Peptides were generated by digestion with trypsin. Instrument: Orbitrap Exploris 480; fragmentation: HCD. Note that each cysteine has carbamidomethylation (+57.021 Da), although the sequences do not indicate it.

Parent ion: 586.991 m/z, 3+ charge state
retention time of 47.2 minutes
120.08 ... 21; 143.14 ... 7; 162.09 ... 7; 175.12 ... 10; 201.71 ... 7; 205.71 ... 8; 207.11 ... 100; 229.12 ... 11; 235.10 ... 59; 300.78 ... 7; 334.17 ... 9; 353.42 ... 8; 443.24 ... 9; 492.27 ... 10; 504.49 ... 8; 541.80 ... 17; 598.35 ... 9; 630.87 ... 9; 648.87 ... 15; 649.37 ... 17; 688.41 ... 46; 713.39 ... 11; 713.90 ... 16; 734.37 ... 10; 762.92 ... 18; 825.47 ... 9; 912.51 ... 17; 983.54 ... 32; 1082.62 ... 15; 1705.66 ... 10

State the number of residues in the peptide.
Peptide length = 16 residues.

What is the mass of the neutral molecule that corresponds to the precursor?
1757.951 Da; that is (m/z − 1.00728) times 3.

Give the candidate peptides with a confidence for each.
SFVETLVASHPGFIVR
Posterior probability: 99%
Alternatives: none in contention

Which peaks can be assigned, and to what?
120.08 = imm(F); 175.12 = y1; 207.11 = a2; 229.12 = internal VE; 235.10 = b2; 334.17 = b3; 492.27 = y9 2+; 541.80 = y10 2+; 598.35 = y11 2+; 648.87 = y12 2+; 649.37 = y12 2+ 13C; 688.41 = y6; 713.39 = y13 2+; 713.90 = y13 2+ 13C; 734.37 = b14-H2O 2+; 762.92 = y14 2+; 825.47 = y7; 912.51 = y8; 983.54 = y9; 1082.62 = y10

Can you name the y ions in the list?
y1, y6, y7, y8, y9, y10, y11, y12, y13 and y14.

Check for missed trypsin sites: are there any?
None.

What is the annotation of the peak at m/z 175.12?
m/z 175.12 is assigned as y1, that is, the last residue (R), charge 1+.